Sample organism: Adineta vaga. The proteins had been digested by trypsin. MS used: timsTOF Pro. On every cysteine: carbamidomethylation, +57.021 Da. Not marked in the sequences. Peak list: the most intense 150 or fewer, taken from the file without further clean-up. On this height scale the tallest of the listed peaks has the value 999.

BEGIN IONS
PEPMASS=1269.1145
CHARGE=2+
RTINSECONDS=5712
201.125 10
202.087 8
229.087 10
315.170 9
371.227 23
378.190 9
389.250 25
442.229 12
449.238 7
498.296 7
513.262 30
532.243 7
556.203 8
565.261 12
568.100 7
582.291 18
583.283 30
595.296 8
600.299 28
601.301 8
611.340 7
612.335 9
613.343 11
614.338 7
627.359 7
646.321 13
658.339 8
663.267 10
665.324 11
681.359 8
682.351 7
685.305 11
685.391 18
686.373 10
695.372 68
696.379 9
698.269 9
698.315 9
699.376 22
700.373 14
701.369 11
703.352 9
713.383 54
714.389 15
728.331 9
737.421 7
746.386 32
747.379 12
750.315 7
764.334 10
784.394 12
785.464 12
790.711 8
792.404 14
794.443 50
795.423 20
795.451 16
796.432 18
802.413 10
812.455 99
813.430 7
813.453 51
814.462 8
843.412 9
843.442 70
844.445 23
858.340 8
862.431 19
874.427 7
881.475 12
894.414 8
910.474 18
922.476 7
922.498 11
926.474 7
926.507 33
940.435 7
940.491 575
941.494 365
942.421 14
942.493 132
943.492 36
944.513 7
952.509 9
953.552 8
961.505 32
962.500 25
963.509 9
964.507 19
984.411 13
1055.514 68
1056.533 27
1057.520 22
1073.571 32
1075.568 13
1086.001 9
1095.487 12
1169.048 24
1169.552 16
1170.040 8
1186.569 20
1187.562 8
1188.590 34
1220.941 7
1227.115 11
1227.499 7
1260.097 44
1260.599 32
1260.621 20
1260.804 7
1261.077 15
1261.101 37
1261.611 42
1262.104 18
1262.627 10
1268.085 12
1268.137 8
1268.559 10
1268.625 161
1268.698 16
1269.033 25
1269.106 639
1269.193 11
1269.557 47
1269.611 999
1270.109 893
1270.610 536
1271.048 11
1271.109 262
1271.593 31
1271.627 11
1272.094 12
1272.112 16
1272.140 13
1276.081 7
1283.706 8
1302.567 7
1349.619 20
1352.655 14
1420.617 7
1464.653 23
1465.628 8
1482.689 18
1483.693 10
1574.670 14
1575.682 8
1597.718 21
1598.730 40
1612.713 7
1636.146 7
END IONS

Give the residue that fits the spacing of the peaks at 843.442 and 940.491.
The spacing comes out at 97.049. That corresponds to proline (P), residue mass 97.053.

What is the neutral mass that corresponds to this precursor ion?
In daltons, 2536.214, from (m/z − 1.00728) × 2.

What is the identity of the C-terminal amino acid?
That is arginine (R).

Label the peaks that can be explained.
389.250 = y3 | 746.386 = y6 | 843.442 = y7 | 940.491 = y8 | 1055.514 = y9 | 1186.569 = y10 | 1349.619 = y11 | 1464.653 = y12 | 1169.048 = y20++ | 201.125 = b2 | 371.227 = b4 | 600.299 = b6 | 713.383 = b7 | 812.455 = b8 | 926.507 = b9 | 1073.571 = b10 | 1188.590 = b11 | 1482.689 = b13 | 1597.718 = b14 | 922.476 = y8-H2O | 582.291 = b6-H2O | 583.283 = b6-NH3 | 695.372 = b7-H2O | 794.443 = b8-H2O | 795.423 = b8-NH3 | 1056.533 = b10-NH3 | 685.391 = a7 | 1260.097 = p-H2O++ | 1269.106 = p++ | 442.229 = internal-NDLV | 601.301 = b6 M+1 | 696.379 = b7-H2O M+1 | 714.389 = b7 M+1 | 795.451 = b8-H2O M+1 | 796.432 = b8-NH3 M+1 | 813.453 = b8 M+1 | 814.462 = b8 M+2 | 844.445 = y7 M+1 | 941.494 = y8 M+1 | 942.493 = y8 M+2 | 943.492 = y8 M+3 | 1169.552 = y20++ M+1 | 1187.562 = y10 M+1 | 1260.599 = p-H2O++ M+1 | 1269.611 = p++ M+1 | 1270.109 = p++ M+2 | 1270.610 = p++ M+3 | 1483.693 = b13 M+1 | 1598.730 = b14 M+1

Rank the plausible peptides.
{"SLGINDLVNFDYMDPPPMETLR": "confident, 99%"}

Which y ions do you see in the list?
y3, y6, y7, y8, y9, y10, y11, y12 and y20.

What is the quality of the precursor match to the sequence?
Calc. m/z 1269.1062, error +6.6 ppm.